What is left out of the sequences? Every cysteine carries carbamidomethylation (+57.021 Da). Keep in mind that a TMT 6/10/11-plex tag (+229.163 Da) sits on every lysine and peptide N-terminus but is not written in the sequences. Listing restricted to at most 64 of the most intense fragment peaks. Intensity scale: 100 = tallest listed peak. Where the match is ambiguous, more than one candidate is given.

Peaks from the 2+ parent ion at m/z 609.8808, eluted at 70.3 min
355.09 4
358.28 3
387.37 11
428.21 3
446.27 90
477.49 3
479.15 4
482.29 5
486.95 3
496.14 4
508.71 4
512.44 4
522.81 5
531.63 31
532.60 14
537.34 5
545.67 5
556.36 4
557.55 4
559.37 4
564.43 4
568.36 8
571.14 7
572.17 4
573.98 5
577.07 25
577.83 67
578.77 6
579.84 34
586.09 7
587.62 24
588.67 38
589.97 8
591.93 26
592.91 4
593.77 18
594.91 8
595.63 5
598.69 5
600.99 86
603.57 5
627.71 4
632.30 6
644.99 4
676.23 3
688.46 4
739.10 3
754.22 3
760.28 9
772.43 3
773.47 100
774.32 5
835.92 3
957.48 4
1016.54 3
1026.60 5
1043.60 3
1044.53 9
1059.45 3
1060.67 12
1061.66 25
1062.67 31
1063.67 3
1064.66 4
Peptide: KADIASR
Match probability: 0.70
Neutral mass: 1217.747 Da
Peak assignments:
y4: 446.27
y6: 632.30
b3: 773.47
b6: 1044.53
y4-H2O: 428.21
b6-H2O: 1026.60
a1: 559.37
prec-H2O^2+: 600.99
b3 M+1: 774.32

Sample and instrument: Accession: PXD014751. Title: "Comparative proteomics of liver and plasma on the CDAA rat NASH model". The sample originates from Rattus norvegicus. Experimental condition: strain: Han Wistar (RjHan:WI); time: 12 weeks on diet; diet: CDAA and CSAA animals mixed in one TMT plex. Proteins were digested with trypsin. The peptide ions were fragmented by CID; the mass spectrometer was Orbitrap Fusion Lumos. Fragment tolerance: 0.5 m/z.